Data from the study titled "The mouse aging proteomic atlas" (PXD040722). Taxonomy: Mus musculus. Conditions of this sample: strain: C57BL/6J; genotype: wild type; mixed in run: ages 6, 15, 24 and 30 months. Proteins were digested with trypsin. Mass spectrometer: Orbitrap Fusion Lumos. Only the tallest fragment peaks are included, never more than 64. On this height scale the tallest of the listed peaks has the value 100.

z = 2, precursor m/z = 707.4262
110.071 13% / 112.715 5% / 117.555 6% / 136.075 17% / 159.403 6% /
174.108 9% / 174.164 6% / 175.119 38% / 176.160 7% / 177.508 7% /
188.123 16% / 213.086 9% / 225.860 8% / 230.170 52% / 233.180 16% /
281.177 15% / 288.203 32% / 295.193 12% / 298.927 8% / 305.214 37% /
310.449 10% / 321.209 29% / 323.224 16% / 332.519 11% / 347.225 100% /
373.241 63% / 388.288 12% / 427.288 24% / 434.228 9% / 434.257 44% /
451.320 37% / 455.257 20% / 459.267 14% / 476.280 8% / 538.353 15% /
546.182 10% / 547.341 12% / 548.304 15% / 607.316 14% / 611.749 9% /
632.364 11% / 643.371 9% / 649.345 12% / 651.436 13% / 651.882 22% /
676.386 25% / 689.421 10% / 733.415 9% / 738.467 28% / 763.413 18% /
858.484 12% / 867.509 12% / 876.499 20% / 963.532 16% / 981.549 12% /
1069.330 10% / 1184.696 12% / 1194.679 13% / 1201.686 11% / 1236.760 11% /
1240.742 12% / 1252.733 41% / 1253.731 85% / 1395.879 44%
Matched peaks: y1+ +K[TMTpro] 451.320; y2+ +S 538.353; y3+ +L 651.436; y4+ +S 738.467; y5+ +E 867.509; b1+ +[TMTpro]-E 434.257; b2+ +L 547.341; b3+ +E 676.386; b4+ +S 763.413; b5+ +L 876.499; b6+ +S 963.532; b5-H2O+ 858.484; whole tag 305.214
Likeliest peptide: [TMTpro]-ELESLSK[TMTpro]
Confidence: 99%
Could also be: n/a
Modifications: a TMTpro tag on the N-terminus and a TMTpro tag on K7
Formula: C50[13C]14H110N10[15N]4O20
Precursor mass error: +0.5 ppm
Explained intensity: 23%
Bonds covered: 6 of 6
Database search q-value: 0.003
Protein match: Ubiquitin/ISG15-conjugating enzyme E2 L6 (Ube2l6, Q9QZU9)
Position in protein: 10-16
Stretches of unproven order: none